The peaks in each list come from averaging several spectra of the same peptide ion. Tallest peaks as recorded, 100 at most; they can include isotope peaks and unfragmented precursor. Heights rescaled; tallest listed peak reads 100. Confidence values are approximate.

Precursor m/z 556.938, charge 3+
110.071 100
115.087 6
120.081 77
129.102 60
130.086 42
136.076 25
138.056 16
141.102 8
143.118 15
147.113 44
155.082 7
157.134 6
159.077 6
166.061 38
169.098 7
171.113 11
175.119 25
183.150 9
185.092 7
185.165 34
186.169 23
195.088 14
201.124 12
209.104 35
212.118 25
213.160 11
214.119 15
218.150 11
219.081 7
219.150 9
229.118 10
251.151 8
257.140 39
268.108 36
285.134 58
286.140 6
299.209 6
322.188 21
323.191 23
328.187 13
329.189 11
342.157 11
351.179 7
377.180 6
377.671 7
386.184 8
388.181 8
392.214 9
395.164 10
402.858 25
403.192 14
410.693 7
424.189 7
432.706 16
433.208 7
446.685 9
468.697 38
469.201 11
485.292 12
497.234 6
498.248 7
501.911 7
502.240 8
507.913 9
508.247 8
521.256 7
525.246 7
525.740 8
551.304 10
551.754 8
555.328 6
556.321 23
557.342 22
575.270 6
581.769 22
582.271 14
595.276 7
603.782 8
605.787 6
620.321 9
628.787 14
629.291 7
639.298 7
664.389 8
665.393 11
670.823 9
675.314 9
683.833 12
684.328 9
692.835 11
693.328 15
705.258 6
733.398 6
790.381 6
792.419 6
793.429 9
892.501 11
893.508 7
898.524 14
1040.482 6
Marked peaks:
y1 +K 147.113
y2 +A 218.150
y4 +SS 392.214
y5 +E 521.256
y6 +V 620.321
y7 +I 733.398
y14^2+ 692.835
y15^3+ +H 507.913
b2 +FH 285.134
b3 +G 342.157
b5 +VG 498.248
b9^2+ 468.697
b10^2+ +I 525.246
b12^2+ +VE 639.298
y1-H2O 129.102
y1-NH3 130.086
y2-NH3 201.124
y10-H2O 1040.482
y12-H2O^2+ 605.787
y14-H2O^2+ 683.833
a2 257.140
internal GVG 214.119
internal HGVG 351.179
Imm-H 110.071
Imm-F 120.081
b2 M+1 286.140
b9^2+ M+1 469.201
y15^3+ M+1 508.247
b10^2+ M+1 525.740
y14-H2O^2+ M+1 684.328
y14^2+ M+1 693.328
Peptide call: FHGVGLATDIVESSAK and a potassium ion in place of a proton (+37.956 Da), position not fixed by the fragments (99%)
From protein: 2-isopropylmalate synthase (leuA, P09151); Protein positions: 475-490

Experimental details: The sample was obtained from Escherichia coli. Fragment ions were generated by HCD.